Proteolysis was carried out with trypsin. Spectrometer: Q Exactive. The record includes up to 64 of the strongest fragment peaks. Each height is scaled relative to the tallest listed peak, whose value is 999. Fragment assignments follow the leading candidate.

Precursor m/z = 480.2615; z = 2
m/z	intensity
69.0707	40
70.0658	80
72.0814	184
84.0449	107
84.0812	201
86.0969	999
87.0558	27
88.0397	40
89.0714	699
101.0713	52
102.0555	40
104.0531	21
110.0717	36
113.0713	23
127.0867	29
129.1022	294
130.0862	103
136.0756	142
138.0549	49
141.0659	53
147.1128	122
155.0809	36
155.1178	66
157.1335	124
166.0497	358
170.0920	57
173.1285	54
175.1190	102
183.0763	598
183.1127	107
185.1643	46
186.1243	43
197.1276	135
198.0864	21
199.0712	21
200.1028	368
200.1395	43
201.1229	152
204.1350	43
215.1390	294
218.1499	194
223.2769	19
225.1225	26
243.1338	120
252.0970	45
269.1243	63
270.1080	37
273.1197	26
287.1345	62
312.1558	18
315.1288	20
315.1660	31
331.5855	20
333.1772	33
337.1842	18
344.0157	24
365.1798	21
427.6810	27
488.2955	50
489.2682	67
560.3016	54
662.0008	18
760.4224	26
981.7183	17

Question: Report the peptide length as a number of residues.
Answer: 10 residues long.

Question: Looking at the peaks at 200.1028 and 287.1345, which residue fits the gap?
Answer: Taking the difference yields 87.0317, in agreement with serine (S), residue mass 87.0320.

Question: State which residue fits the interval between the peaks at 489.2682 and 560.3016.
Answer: That is a gap of 71.0334, so it matches alanine (A) (residue mass 71.0371).

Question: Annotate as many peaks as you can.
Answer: 72.0814 immonium V, 84.0449 immonium Q-NH3, 84.0812 immonium K-NH3, 86.0969 immonium L/I, 88.0397 immonium D, 101.0713 immonium Q, 129.1022 y1-H2O, 130.0862 y1-NH3, 147.1128 y1, 183.0763 b2-NH3, 200.1028 b2, 200.1395 y2-H2O, 201.1229 y2-NH3, 218.1499 y2, 269.1243 b3-H2O, 270.1080 b3-NH3, 287.1345 b3, 315.1660 y3-H2O, 333.1772 y3, 489.2682 y5, 560.3016 y6, 760.4224 y8

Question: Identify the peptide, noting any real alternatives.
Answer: AQSLAGVDAK - 0.99

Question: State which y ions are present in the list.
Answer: y1, y2, y3, y5, y6 and y8.